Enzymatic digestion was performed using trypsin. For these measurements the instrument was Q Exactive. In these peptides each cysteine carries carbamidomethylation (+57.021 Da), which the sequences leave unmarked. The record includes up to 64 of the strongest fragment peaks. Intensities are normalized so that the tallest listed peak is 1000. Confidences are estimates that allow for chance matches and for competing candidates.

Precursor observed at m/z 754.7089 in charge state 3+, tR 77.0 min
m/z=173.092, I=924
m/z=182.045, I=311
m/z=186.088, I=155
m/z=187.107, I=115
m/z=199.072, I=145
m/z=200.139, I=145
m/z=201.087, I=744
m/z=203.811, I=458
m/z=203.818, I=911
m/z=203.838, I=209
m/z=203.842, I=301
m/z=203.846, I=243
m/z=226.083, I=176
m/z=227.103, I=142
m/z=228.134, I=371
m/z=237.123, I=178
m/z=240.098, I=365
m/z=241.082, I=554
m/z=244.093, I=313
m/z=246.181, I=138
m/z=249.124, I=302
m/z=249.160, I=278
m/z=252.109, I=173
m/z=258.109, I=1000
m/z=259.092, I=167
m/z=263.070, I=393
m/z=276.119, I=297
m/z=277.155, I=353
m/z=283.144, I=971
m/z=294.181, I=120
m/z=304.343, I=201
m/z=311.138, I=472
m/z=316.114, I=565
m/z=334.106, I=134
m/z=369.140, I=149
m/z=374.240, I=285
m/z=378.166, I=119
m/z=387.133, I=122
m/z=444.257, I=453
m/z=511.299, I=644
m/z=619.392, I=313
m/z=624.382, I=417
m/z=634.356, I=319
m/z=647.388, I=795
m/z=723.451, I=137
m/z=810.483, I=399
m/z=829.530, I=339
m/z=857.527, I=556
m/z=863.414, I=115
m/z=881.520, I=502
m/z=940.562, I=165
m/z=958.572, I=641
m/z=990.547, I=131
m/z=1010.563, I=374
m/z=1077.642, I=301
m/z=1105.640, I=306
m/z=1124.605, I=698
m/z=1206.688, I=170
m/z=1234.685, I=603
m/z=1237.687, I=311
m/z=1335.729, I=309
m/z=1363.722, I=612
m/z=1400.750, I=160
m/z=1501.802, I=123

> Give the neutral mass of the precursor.
Neutral mass = 3 × (m/z − 1.00728) = 2261.105 Da.

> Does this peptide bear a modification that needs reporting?
Yes, the peptide bears oxidation on M4.

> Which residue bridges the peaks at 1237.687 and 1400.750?
The match is tyrosine (Y): gap 163.063, residue mass 163.063.

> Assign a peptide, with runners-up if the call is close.
AEDM(+15.99)ANLTYLNEASVLHNLK
Estimated confidence: 99%
Could also be: n/a

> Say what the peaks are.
{"a2": 173.092, "b2": 201.087, "b3": 316.114, "internal DM(+15.99)A": 334.106, "y3": 374.240, "y4": 511.299, "y5": 624.382, "y6": 723.451, "y7": 810.483, "y8": 881.520, "y9": 1010.563, "y10": 1124.605, "y11": 1237.687, "y12": 1400.750, "y13": 1501.802}